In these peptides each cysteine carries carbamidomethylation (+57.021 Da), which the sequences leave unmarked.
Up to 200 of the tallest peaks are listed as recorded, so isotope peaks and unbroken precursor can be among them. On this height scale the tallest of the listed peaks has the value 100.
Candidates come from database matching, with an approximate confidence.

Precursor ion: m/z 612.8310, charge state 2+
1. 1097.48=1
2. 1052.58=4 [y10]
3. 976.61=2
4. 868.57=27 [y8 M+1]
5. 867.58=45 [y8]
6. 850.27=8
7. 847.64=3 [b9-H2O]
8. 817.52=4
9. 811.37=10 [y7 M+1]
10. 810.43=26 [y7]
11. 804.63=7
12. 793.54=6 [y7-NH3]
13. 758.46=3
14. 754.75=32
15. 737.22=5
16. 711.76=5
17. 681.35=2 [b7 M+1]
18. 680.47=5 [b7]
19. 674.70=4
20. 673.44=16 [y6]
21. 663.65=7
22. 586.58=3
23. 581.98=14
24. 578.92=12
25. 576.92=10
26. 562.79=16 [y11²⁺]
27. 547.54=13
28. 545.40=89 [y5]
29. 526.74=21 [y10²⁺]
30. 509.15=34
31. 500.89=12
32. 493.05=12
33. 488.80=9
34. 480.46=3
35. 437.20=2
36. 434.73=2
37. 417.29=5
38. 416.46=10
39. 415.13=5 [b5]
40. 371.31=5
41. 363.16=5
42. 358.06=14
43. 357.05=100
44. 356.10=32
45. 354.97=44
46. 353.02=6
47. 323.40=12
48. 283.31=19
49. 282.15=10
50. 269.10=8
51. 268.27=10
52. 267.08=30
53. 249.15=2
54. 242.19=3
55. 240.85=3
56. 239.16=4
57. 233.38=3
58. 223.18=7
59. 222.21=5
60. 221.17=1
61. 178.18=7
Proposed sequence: TAGKGHKGQNAR
Confidence in the match: very high, 99%
PTMs: none | Chemical formula: C49H85N21O16 | Theoretical neutral mass: 1223.6483 Da | Error: -0.7 ppm | Backbone bonds with an ion: 6 of 11 | From protein: Large ribosomal subunit protein uL15 (rplO, P19946) | Protein's organism: Bacillus subtilis | Stretches of unproven order: G3-K4, G8-R12

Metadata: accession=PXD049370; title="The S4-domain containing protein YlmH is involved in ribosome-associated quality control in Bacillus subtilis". The biological material was derived from Bacillus subtilis subsp. subtilis str. 168. Experimental condition: strain: 168; material: cells; medium: LB; extract: anti-FLAG affinity pull-down, in-gel tryptic digest. Protease for the digest: trypsin. Acquisition instrument: Q Exactive Plus. Expect fragment mass errors of up to 0.5 m/z.